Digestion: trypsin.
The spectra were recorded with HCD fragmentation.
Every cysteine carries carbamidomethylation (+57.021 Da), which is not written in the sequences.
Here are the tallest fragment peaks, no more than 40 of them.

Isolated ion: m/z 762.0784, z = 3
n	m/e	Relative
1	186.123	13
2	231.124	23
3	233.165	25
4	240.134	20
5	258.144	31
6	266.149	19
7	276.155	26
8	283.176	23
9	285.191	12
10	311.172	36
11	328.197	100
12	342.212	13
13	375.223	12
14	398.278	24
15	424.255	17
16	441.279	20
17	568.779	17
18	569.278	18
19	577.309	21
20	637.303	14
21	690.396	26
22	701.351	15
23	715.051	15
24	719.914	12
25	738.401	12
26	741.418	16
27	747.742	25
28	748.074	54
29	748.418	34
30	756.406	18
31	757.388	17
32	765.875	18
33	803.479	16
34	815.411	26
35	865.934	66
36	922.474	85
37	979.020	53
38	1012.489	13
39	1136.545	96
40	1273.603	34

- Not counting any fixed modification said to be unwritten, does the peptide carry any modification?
  Yes, carbamylation on the N-terminus.

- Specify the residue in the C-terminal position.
  The residue is lysine (K).

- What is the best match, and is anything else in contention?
  (+43.01)-VGKIITVEKHPDADSLYVEK
Match probability: 0.99

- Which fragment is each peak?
  int(GK) = 186.123, y2-H2O = 258.144, y2 = 276.155, b3-NH3 = 311.172, b3 = 328.197, y3 = 375.223, b4-NH3 = 424.255, b4 = 441.279, y10^2 = 568.779, y10^2 M+1 = 569.278, y11^2 = 637.303, y12^2 = 701.351, y6 = 738.401, p-NH3^3 = 756.406, y13^2 = 765.875, y14^2 = 815.411, y15^2 = 865.934, y16^2 = 922.474, y17^2 = 979.020, y10 = 1136.545, y11 = 1273.603

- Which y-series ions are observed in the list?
  y2, y3, y6, y10, y11, y12, y13, y14, y15, y16 and y17.

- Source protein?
  Tyrosine--tRNA ligase, cytoplasmic (YARS1, P54577), residues 372 to 391.